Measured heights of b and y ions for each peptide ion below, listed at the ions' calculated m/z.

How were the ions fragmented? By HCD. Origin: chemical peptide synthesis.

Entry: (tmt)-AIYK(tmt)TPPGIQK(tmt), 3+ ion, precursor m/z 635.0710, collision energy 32
301.207 [130] [b1]
376.276 [90] [y1]
386.250 [70] [y5 2+]
414.291 [90] [b2]
434.776 [589] [y6 2+]
467.810 [210] [b4 2+]
504.334 [270] [y2]
518.334 [999] [b5 2+]
566.860 [30] [b6 2+]
577.355 [50] [b3]
615.387 [20] [b7 2+]
617.418 [40] [y3]
643.897 [100] [b8 2+]
663.929 [70] [y8 2+]
674.440 [60] [y4]
700.439 [80] [b9 2+]
745.461 [150] [y9 2+]
764.469 [70] [b10 2+]
771.493 [260] [y5]
802.003 [120] [y10 2+]
868.545 [460] [y6]
934.613 [50] [b4]
969.593 [70] [y7]
1035.660 [120] [b5]

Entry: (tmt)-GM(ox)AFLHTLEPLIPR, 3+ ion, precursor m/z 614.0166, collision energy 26
175.119 [80] [y1]
272.172 [110] [y2]
298.200 [40] [y5 2+]
385.256 [20] [y3]
451.741 [699] [b6 2+]
498.340 [20] [y4]
502.265 [659] [b7 2+]
505.264 [60] [b3]
538.317 [320] [y9 2+]
558.807 [200] [b8 2+]
594.859 [30] [y10 2+]
595.393 [999] [y5]
623.329 [929] [b9 2+]
652.333 [190] [b4]
671.855 [30] [b10 2+]
724.435 [390] [y6]
728.397 [70] [b11 2+]
765.417 [450] [b5]
784.939 [70] [b12 2+]
833.465 [30] [b13 2+]
837.519 [440] [y7]
902.476 [30] [b6]
938.567 [539] [y8]
1075.626 [80] [y9]

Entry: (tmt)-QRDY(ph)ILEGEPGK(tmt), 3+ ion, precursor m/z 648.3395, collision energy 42
257.669 [30] [b2 2+]
265.679 [230] [y3 2+]
315.182 [470] [b3 2+]
358.229 [70] [b1]
376.276 [549] [y1]
433.297 [599] [y2]
436.697 [480] [b4 2+]
493.239 [250] [b5 2+]
514.330 [40] [b2]
530.350 [999] [y3]
549.781 [160] [b6 2+]
614.302 [190] [b7 2+]
629.357 [60] [b3]
642.813 [110] [b8 2+]
707.334 [40] [b9 2+]
716.414 [160] [y5]
845.457 [100] [y6]
872.386 [40] [b4]
985.471 [50] [b5]

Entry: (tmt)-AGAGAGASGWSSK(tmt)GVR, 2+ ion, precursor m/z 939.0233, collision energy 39
175.119 [889] [y1]
274.187 [70] [y2]
301.207 [919] [b1]
331.209 [170] [y3]
358.229 [999] [b2]
429.266 [649] [b3]
486.287 [659] [b4]
557.324 [370] [b5]
614.346 [380] [b6]
685.383 [230] [b7]
688.467 [120] [y4]
772.415 [140] [b8]
773.923 [30] [b13 2+]
775.499 [90] [y5]
829.437 [190] [b9]
851.967 [40] [b15 2+]
862.531 [120] [y6]
1015.516 [80] [b10]
1102.548 [70] [b11]
1105.632 [100] [y8]
1189.580 [40] [b12]
1192.664 [80] [y9]
1263.701 [40] [y10]
1320.722 [110] [y11]
1448.781 [110] [y13]
1519.818 [90] [y14]
1576.839 [70] [y15]
1702.928 [200] [b15]

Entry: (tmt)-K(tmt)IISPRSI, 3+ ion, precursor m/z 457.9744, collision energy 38
132.102 [180] [y1]
219.134 [260] [y2]
294.218 [699] [b1 2+]
350.760 [569] [b2 2+]
375.235 [10] [y3]
407.302 [679] [b3 2+]
450.818 [999] [b4 2+]
472.288 [110] [y4]
499.344 [70] [b5 2+]
559.320 [180] [y5]
587.428 [30] [b1]
672.404 [150] [y6]
700.512 [10] [b2]
785.488 [130] [y7]
813.596 [20] [b3]
900.628 [20] [b4]

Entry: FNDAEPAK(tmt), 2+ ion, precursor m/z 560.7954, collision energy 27
262.119 [80] [b2]
376.276 [60] [y1]
377.146 [150] [b3]
447.313 [30] [y2]
448.183 [80] [b4]
544.366 [999] [y3]
577.225 [120] [b5]
673.408 [110] [y4]
744.445 [40] [y5]
859.472 [40] [y6]

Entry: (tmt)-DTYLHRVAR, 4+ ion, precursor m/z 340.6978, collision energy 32
175.119 [220] [y1]
213.466 [50] [y5 3+]
246.156 [60] [y2]
251.166 [80] [y4 2+]
319.696 [999] [y5 2+]
345.197 [629] [b1]
376.238 [939] [y6 2+]
446.245 [839] [b2]
457.770 [150] [y7 2+]
501.326 [30] [y4]
508.293 [10] [y8 2+]
609.308 [200] [b3]
638.385 [10] [y5]

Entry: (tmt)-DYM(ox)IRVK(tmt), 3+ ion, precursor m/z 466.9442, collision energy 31
345.197 [114] [b1]
372.768 [23] [y4 2+]
376.276 [159] [y1]
446.286 [999] [y5 2+]
462.744 [23] [b5 2+]
475.344 [159] [y2]
508.260 [68] [b2]
527.818 [68] [y6 2+]
655.296 [68] [b3]

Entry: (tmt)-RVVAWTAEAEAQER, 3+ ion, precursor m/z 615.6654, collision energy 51
175.119 [999] [y1]
193.639 [450] [b1 2+]
243.174 [140] [b2 2+]
292.708 [80] [b3 2+]
304.162 [110] [y2]
328.226 [100] [b4 2+]
386.271 [360] [b1]
421.266 [130] [b5 2+]
432.220 [110] [y3]
471.790 [170] [b6 2+]
485.340 [110] [b2]
503.257 [310] [y4]
507.308 [60] [b7 2+]
571.830 [120] [b8 2+]
584.408 [300] [b3]
632.300 [110] [y5]
655.445 [210] [b4]
703.337 [180] [y6]
832.380 [50] [y7]
841.525 [60] [b5]
903.417 [90] [y8]

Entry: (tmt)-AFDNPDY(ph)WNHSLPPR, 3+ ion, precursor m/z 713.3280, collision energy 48
175.119 [699] [y1]
272.172 [260] [y2]
301.207 [470] [b1]
353.703 [20] [y6 2+]
369.224 [559] [y3]
448.276 [190] [b2]
482.309 [170] [y4]
563.303 [999] [b3]
569.341 [300] [y5]
677.346 [519] [b4]
706.399 [100] [y6]
774.398 [40] [b5]
820.442 [40] [y7]
889.425 [200] [b6]
1006.522 [20] [y8]

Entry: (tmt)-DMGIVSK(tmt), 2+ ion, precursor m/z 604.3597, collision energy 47
345.197 [999] [b1]
376.276 [240] [y1]
463.308 [330] [y2]
476.238 [290] [b2]
533.259 [789] [b3]
562.376 [170] [y3]
646.343 [310] [b4]
675.460 [20] [y4]
732.482 [40] [y5]
745.412 [80] [b5]
832.444 [10] [b6]
863.522 [40] [y6]

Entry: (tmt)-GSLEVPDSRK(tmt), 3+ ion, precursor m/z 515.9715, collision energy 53
266.692 [30] [y2 2+]
287.192 [310] [b1]
310.208 [609] [y3 2+]
374.224 [999] [b2]
376.276 [699] [y1]
416.248 [20] [y5 2+]
487.308 [539] [b3]
530.303 [10] [y7 2+]
616.350 [579] [b4]
619.409 [80] [y3]
715.419 [40] [b5]
831.489 [20] [y5]